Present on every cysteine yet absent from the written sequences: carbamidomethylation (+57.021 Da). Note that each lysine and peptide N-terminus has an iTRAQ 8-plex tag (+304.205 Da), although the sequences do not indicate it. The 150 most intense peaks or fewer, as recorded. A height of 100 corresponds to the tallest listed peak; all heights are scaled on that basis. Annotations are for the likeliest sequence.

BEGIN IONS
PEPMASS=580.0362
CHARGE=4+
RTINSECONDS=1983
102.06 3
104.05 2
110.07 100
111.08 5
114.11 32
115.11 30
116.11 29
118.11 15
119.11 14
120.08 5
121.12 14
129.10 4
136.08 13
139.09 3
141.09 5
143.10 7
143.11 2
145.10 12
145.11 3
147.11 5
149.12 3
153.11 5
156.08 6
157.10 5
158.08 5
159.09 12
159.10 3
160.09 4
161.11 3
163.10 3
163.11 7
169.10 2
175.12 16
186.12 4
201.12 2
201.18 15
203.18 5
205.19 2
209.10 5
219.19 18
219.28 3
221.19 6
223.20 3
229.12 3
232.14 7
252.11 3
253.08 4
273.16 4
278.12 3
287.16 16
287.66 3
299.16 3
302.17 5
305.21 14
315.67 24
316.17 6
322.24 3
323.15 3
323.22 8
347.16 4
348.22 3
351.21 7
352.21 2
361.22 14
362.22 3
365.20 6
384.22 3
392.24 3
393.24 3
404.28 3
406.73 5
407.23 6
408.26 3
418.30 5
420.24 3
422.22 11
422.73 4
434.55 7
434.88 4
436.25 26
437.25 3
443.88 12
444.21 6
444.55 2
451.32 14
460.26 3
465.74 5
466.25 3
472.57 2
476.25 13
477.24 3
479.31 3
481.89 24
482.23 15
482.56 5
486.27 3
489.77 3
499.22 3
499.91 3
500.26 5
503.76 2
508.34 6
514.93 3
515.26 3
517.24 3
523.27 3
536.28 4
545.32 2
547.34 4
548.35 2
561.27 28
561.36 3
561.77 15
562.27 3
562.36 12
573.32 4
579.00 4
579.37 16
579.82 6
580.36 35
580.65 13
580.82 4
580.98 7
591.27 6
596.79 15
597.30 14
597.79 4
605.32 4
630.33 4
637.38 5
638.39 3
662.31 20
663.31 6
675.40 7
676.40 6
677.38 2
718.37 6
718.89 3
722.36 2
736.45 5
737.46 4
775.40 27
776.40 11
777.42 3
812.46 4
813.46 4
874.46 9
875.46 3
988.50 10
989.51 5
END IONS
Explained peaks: 175.12 [y1] | 361.22 [y3] | 476.25 [y4] | 591.27 [y5] | 662.31 [y6] | 775.40 [y7] | 874.46 [y8] | 988.50 [y9] | 436.25 [b1] | 573.32 [b2] | 287.16 [b2^2] | 630.33 [b3] | 315.67 [b3^2] | 365.20 [b4^2] | 422.22 [b5^2] | 503.76 [b6^2] | 561.27 [b7^2] | 596.79 [b8^2] | 443.88 [b9^3] | 481.89 [b10^3] | 323.15 [y6-NH3^2] | 408.26 [a1] | 545.32 [a2] | 129.10 [internal GV-CO] | 157.10 [internal GV] | 209.10 [internal AH] | 252.11 [internal HN] | 278.12 [internal NY] | 104.05 [Imm-M] | 110.07 [Imm-H] | 136.08 [Imm-Y] | 114.11 [reporter ion] | 115.11 [reporter ion] | 116.11 [reporter ion] | 118.11 [reporter ion] | 119.11 [reporter ion] | 121.12 [reporter ion] | 111.08 [Imm-H iso1] | 287.66 [b2^2 iso1] | 316.17 [b3^2 iso1] | 362.22 [y3 iso1] | 422.73 [b5^2 iso1] | 437.25 [b1 iso1] | 444.21 [b9^3 iso1] | 482.23 [b10^3 iso1] | 482.56 [b10^3 iso2] | 561.77 [b7^2 iso1] | 562.27 [b7^2 iso2] | 597.30 [b8^2 iso1] | 663.31 [y6 iso1] | 776.40 [y7 iso1] | 875.46 [y8 iso1] | 989.51 [y9 iso1]
Peptide call: MHGVNYDAHNVLADDSVR
Posterior probability: 99%
Mods: only the fixed ones | Calculated monoisotopic mass: 2316.1224 Da | Cleavages seen: 16 of 17 | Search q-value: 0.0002 | Source protein: Glutaredoxin (C7M84_006090, A0A423TFV3) | Protein positions: 16-33 | Neutral mass: 2316.116 Da
Apparently also in the isolation window: IEQHWVEGK [z=3] - 451.32 [y1] | 508.34 [y2] | 547.34 [b2] | 637.38 [y3] | 675.40 [b3] | 736.45 [y4] | 812.46 [b4]

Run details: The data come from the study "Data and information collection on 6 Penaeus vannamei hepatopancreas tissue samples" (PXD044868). The sample was sourced from Penaeus vannamei. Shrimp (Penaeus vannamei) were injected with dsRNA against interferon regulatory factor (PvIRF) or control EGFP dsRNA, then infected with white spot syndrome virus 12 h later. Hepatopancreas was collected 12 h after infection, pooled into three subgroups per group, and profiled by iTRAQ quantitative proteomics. Recorded for this sample: material: hepatopancreas; treatment: white spot syndrome virus infection; time: 12 h post infection. Digestion of the proteins employed trypsin. The instrument used was Q Exactive HF.